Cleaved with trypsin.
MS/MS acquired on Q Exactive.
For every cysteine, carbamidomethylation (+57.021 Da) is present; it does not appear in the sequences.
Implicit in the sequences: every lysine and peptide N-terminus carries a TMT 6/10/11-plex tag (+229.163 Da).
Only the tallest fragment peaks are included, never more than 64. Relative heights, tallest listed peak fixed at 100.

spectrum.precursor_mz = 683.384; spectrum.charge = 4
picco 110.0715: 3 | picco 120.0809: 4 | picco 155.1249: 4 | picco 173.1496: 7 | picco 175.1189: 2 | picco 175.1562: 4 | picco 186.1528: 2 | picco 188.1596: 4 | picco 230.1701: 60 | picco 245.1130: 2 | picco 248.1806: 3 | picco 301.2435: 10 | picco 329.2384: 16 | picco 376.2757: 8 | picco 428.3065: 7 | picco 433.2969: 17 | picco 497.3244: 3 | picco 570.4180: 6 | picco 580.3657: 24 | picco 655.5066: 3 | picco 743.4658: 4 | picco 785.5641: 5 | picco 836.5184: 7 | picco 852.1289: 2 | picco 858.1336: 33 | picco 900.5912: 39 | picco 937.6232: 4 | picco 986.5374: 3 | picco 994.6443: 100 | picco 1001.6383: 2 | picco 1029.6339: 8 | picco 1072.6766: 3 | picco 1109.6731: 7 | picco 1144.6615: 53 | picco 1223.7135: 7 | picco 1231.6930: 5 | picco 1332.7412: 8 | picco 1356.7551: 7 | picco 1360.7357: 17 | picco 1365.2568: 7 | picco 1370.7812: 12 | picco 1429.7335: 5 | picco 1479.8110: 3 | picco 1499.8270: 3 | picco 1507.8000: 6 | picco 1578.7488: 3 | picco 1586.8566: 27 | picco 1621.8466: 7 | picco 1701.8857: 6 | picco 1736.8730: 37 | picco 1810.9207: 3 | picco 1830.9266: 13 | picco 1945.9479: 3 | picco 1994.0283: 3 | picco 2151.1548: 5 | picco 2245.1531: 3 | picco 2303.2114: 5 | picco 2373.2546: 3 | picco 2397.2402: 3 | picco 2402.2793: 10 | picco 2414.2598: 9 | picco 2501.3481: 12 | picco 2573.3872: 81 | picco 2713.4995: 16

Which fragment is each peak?
y1 +K 376.2757, y2 +G 433.2969, y3 +F 580.3657, y4 +K 937.6232, y5 +G 994.6443, y6 +D 1109.6731, y7 +N 1223.7135, y8 +F 1370.7812, y9 +E 1499.8270, y10 +S 1586.8566, y11 +D 1701.8857, y12 +E 1830.9266, y13 +D 1945.9479, y14 +K 2303.2114, y15 +V 2402.2793, b1 +V 329.2384, b2 +V 428.3065, b3 +K 785.5641, b4 +D 900.5912, b5 +E 1029.6339, b6 +D 1144.6615, b7 +S 1231.6930, b8 +E 1360.7357, b9 +F 1507.8000, b10 +N 1621.8466, b11 +D 1736.8730, b13 +GK 2151.1548, a1 301.2435, a5 1001.6383, a8 1332.7412, a9 1479.8110, F immonium 120.0809, whole tag 230.1701

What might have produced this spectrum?
VVKDEDSEFNDGKFGK (almost certain, 99%)

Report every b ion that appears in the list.
b1, b2, b3, b4, b5, b6, b7, b8, b9, b10, b11 and b13.

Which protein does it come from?
ATP-dependent zinc metalloprotease FtsH (ftsH, A0A0E7WS66), residues 619 to 634; it is shared, with other genes numbering 1.

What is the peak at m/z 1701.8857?
The identity of the m/z 1701.8857 peak is y11: the last 11 residues (DSEFNDGKFGK), charge 1+.

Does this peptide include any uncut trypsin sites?
The number of missed sites is 2: after K3 and K13.